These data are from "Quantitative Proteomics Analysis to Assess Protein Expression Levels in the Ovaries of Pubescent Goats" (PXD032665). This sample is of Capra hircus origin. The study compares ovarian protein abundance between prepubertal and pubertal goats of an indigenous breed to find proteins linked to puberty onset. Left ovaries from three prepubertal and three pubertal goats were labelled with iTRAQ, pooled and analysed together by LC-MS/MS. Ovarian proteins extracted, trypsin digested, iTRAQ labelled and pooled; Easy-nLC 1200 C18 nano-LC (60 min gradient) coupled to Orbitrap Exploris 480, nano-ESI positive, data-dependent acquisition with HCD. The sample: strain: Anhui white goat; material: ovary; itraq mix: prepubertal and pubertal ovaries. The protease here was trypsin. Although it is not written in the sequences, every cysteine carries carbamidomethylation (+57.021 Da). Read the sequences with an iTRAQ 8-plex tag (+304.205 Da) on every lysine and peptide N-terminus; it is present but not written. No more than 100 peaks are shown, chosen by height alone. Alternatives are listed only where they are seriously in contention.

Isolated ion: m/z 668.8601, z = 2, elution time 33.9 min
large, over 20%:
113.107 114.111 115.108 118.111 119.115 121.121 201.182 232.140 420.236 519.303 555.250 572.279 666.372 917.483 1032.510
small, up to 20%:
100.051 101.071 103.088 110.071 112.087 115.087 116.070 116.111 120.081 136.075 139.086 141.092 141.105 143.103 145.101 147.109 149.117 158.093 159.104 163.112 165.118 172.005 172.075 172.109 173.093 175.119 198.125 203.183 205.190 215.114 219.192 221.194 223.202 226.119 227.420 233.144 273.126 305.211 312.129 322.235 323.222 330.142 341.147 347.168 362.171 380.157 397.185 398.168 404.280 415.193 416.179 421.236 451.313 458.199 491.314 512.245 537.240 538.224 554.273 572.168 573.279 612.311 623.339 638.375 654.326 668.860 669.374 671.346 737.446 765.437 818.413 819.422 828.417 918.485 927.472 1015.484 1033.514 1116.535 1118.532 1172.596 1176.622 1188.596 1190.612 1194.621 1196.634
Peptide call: DVFVPQDGR - 0.99
Modified residues: only the fixed ones
Intensity explained: 75%
Bond coverage: 7 of 8
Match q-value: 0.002
Species: Capra hircus
Order not shown by the fragments: P5-Q6
Fragment assignments:
101.071,imm. Q
112.087,imm. R-NH3
113.107,reporter ion
114.111,reporter ion
115.108,reporter ion
116.111,reporter ion
118.111,reporter ion
119.115,reporter ion
121.121,reporter ion
158.093,y1-NH3
175.119,y1
198.125,internal PQ-CO
215.114,y2-NH3
226.119,internal PQ
232.140,y2
233.144,y2 iso1
305.211,whole tag
330.142,y3-NH3
341.147,internal PQD
347.168,y3
398.168,internal PQDG
420.236,b1
421.236,b1 iso1
458.199,y4-NH3
491.314,a2
519.303,b2
554.273,y5-H2O
555.250,y5-NH3
572.279,y5
573.279,y5 iso1
638.375,a3
654.326,y6-NH3
666.372,b3
668.860,precursor^2
671.346,y6
737.446,a4
765.437,b4
818.413,y7
819.422,y7 iso1
917.483,y8
918.485,y8 iso1